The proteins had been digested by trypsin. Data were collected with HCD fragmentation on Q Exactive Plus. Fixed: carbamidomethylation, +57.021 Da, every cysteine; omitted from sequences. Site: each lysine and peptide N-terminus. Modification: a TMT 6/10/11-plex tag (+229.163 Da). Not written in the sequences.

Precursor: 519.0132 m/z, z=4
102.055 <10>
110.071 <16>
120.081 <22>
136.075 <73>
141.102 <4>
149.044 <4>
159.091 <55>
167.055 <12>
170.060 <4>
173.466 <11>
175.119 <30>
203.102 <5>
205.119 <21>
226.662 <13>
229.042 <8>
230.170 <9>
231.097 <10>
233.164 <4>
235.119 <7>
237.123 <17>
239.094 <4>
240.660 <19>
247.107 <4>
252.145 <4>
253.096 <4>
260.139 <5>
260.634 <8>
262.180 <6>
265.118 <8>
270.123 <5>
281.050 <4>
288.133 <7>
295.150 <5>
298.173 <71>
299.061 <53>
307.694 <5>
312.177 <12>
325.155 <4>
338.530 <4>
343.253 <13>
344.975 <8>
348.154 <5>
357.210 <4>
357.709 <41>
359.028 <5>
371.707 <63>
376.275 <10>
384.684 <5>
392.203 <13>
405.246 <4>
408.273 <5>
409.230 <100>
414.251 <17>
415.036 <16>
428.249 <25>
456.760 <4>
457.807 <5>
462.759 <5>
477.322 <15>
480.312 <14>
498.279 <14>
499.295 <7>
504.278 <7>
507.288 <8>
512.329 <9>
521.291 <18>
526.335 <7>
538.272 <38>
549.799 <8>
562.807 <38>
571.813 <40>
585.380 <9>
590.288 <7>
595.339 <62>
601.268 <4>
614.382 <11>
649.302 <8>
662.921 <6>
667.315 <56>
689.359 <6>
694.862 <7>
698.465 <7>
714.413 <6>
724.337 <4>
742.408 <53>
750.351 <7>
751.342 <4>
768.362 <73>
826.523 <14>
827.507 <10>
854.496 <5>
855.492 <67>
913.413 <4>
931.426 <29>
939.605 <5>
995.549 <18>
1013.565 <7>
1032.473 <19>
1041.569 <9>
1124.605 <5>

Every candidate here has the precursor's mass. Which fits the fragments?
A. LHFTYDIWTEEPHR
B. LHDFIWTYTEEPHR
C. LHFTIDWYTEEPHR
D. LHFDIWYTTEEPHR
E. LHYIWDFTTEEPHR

Pick B, LHDFIWTYTEEPHR.

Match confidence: very high
Annotation:
immonium E: 102.055
immonium H: 110.071
immonium F: 120.081
immonium Y: 136.075
immonium W: 159.091
y1: 175.119
internal TE-CO: 203.102
y3++: 205.119
cleaved tag: 230.170
internal TE: 231.097
internal PH: 235.119
internal TY-CO: 237.123
b2++: 240.660
internal TY-H2O: 247.107
internal WT-CO: 260.139
y4-H2O++: 260.634
internal TY: 265.118
internal WT-H2O: 270.123
internal WT: 288.133
y2-NH3: 295.150
b3++: 298.173
y2: 312.177
y5-H2O++: 325.155
b1: 343.253
b4++: 371.707
y6++: 384.684
y3-NH3: 392.203
y3: 409.230
b5++: 428.249
b2: 480.312
b6++: 521.291
y4: 538.272
b7-H2O++: 562.807
b7++: 571.813
b3: 595.339
y9-NH3++: 601.268
y5-H2O: 649.302
y5: 667.315
b9-H2O++: 694.862
a4: 714.413
b4: 742.408
y6-H2O: 750.351
y6-NH3: 751.342
y6: 768.362
b5: 855.492
y7-H2O: 913.413
y7: 931.426
y8: 1032.473
b6: 1041.569
b7-H2O: 1124.605
Likely interfering peptide: LEILQIHTK (3+), giving y1 376.275, y2 477.322, b3 585.380, y3 614.382, b4 698.465, b5 826.523, b6 939.605